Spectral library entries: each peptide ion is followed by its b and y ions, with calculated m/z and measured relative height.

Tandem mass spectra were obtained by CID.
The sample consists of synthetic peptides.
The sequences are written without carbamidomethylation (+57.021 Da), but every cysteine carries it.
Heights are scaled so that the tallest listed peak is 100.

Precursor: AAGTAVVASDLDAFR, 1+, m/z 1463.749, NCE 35
(471.256 2) b6
(508.251 6) y4
(570.325 2) b7
(621.336 100) y5
(641.362 2) b8
(728.394 1) b9
(736.362 7) y6
(823.394 7) y7
(843.421 2) b10
(894.432 11) y8
(956.505 1) b11
(993.500 7) y9
(1071.532 3) b12
(1092.568 7) y10
(1142.569 2) b13
(1163.605 10) y11
(1264.653 6) y12
(1289.637 2) b14
(1321.675 37) y13
(1392.712 3) y14

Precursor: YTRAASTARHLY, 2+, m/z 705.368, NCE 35
(265.118 2) b2
(295.165 3) y2
(376.190 1) b7^2+
(421.219 12) b3
(424.225 1) y7^2+
(432.224 14) y3
(489.759 36) b9^2+
(492.257 3) b4
(495.262 1) y9^2+
(558.289 23) b10^2+
(563.294 9) b5
(573.312 13) y10^2+
(588.325 7) y4
(614.831 58) b11^2+
(623.836 100) y11^2+
(650.326 5) b6
(659.362 10) y5
(751.373 6) b7
(760.410 9) y6
(822.410 14) b8
(847.442 19) y7
(918.479 25) y8
(978.512 19) b9
(989.516 41) y9
(1115.570 1) b10
(1145.617 1) y10
(1228.655 1) b11
(1246.665 1) y11

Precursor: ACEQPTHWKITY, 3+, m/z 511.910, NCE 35
(182.081 1) y1
(232.075 12) b2
(283.129 3) y2
(355.697 1) y5^2+
(361.118 3) b3
(396.213 1) y3
(412.671 1) b7^2+
(424.227 3) y6^2+
(474.751 1) y7^2+
(505.711 3) b8^2+
(523.277 11) y8^2+
(524.308 2) y4
(569.759 1) b9^2+
(586.229 1) b5
(587.306 6) y9^2+
(626.301 2) b10^2+
(651.828 100) y10^2+
(676.824 4) b11^2+
(687.277 1) b6
(710.387 3) y5
(731.843 14) y11^2+
(824.336 1) b7
(847.446 1) y6
(948.494 1) y7
(1010.415 1) b8
(1045.547 3) y8
(1138.510 1) b9

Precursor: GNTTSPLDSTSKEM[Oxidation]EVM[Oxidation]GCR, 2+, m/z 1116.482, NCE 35
(392.171 7) y3
(461.199 7) b5
(539.206 11) y4
(558.252 1) b6
(595.288 1) b12^2+
(629.765 2) y10^2+
(638.275 13) y5
(659.810 3) b13^2+
(671.336 5) b7
(723.805 7) y12^2+
(733.327 4) b14^2+
(767.317 12) y6
(781.318 2) y13^2+
(786.363 35) b8
(837.860 3) y14^2+
(847.383 2) b16^2+
(873.395 5) b9
(886.387 59) y15^2+
(914.353 21) y7
(920.901 6) b17^2+
(929.903 29) y16^2+
(974.443 1) b10
(980.426 19) y17^2+
(1029.427 1) b19^2+
(1030.950 24) y18^2+
(1043.396 63) y8
(1171.490 10) y9
(1189.570 11) b12
(1258.522 18) y10
(1318.612 30) b13
(1359.570 10) y11
(1446.602 100) y12
(1465.647 9) b14
(1561.629 20) y13
(1594.690 11) b15
(1674.713 1) y14
(1693.759 10) b16
(1771.766 20) y15
(1840.794 4) b17
(1858.798 7) y16
(1897.815 2) b18

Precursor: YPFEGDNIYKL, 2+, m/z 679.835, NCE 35
(260.197 19) y2
(261.123 11) b2
(383.211 1) y6^2+
(408.192 7) b3
(423.260 21) y3
(476.243 1) y8^2+
(536.344 4) y4
(537.234 16) b4
(549.777 16) y9^2+
(594.256 2) b5
(598.303 100) y10^2+
(650.387 21) y5
(709.283 18) b6
(765.414 3) y6
(822.436 40) y7
(823.326 15) b7
(936.410 36) b8
(951.478 26) y8
(1098.547 38) y9
(1099.473 65) b9
(1195.599 7) y10
(1227.568 5) b10

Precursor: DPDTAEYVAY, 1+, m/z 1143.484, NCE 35
(328.114 1) b3
(352.187 1) y3
(429.162 1) b4
(500.199 1) b5
(515.250 1) y4
(629.241 7) b6
(644.293 1) y5
(715.330 1) y6
(792.305 27) b7
(816.377 1) y7
(891.373 100) b8
(931.404 1) y8
(962.410 90) b9
(1028.457 1) y9

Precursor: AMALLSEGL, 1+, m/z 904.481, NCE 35
(274.122 5) b3
(318.166 1) y3
(387.206 26) b4
(405.198 7) y4
(500.290 75) b5
(518.282 27) y5
(587.322 31) b6
(631.366 23) y6
(702.403 19) y7
(716.365 100) b7
(773.386 74) b8
(833.444 1) y8

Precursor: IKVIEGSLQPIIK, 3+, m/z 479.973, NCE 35
(147.113 5) y1
(171.131 1) b3^2+
(187.144 1) y3^2+
(235.670 11) y4^2+
(242.186 10) b2
(260.197 5) y2
(292.194 4) b5^2+
(299.700 4) y5^2+
(320.705 1) b6^2+
(341.255 9) b3
(356.242 17) y6^2+
(364.221 5) b7^2+
(373.281 1) y3
(399.758 7) y7^2+
(420.763 21) b8^2+
(428.269 20) y8^2+
(454.339 11) b4
(470.334 100) y4
(484.792 1) b9^2+
(492.790 4) y9^2+
(533.319 2) b10^2+
(549.332 2) y10^2+
(583.381 16) b5
(589.861 13) b11^2+
(598.392 65) y5
(640.403 3) b6
(646.403 19) b12^2+
(662.914 5) y12^2+
(711.476 14) y6
(727.435 19) b7
(798.508 2) y7
(840.519 9) b8
(855.530 11) y8
(968.578 3) b9
(984.572 1) y9
(1065.630 1) b10
(1178.714 1) b11